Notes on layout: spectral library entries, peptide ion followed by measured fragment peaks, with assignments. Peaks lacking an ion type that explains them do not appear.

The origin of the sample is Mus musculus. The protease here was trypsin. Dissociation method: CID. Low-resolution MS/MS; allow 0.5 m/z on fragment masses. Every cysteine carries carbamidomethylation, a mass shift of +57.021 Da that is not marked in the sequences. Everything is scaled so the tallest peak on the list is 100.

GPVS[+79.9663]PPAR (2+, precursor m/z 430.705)
381.69: 100 <parent-H3PO4^2>
440.22: 26 <y4>
607.29: 23 <y5>
323.08: 11 <b4-H3PO4>
706.38: 9 <y6>
402.17: 9 <y7^2>
441.24: 8 <y4+i>
254.27: 4 <b3>
509.31: 4 <y5-H3PO4>
155.15: 3 <b2>
589.40: 2 <y5-H2O>
707.42: 1 <y6+i>
Estimated probability: 0.99

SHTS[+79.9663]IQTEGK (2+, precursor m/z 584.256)
575.40: 100 <parent-H2O^2>
535.48: 57 <parent-H3PO4^2>
943.44: 12 <y8>
562.32: 10 <y5>
845.47: 8 <y8-H3PO4>
434.24: 6 <y4>
944.43: 5 <y8+i>
675.32: 5 <y6>
842.41: 4 <y7>
964.41: 4 <b8>
846.45: 4 <y8-H3PO4+i>
734.45: 3 <b6>
946.38: 2 <b8-H2O>
563.38: 2 <y5+i>
676.28: 2 <y6+i>
843.37: 1 <y7+i>
965.41: 1 <b8+i>
395.14: 1 <b4-H3PO4>
Estimated probability: 0.98

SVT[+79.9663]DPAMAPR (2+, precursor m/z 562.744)
513.94: 100 <parent-H3PO4^2>
642.44: 37 <y6>
483.16: 25 <b4>
343.14: 21 <y3>
938.40: 18 <y8>
420.81: 17 <y8-H3PO4^2>
782.32: 17 <b7>
553.95: 15 <parent-H2O^2>
545.21: 13 <y5>
643.52: 11 <y6+i>
757.49: 11 <y7>
553.24: 9 <b6-H3PO4>
853.37: 8 <b8>
684.41: 7 <b7-H3PO4>
385.10: 7 <b4-H3PO4>
755.42: 5 <b8-H3PO4>
840.46: 5 <y8-H3PO4>
474.32: 5 <y4>
783.33: 4 <b7+i>
368.13: 3 <b3>
841.59: 3 <y8-H3PO4+i>
546.28: 3 <y5+i>
758.46: 3 <y7+i>
685.48: 3 <b7-H3PO4+i>
484.15: 2 <b4+i>
187.04: 2 <b2>
386.13: 2 <b4-H3PO4+i>
854.41: 2 <b8+i>
482.25: 2 <b5-H3PO4>
Estimated probability: 0.98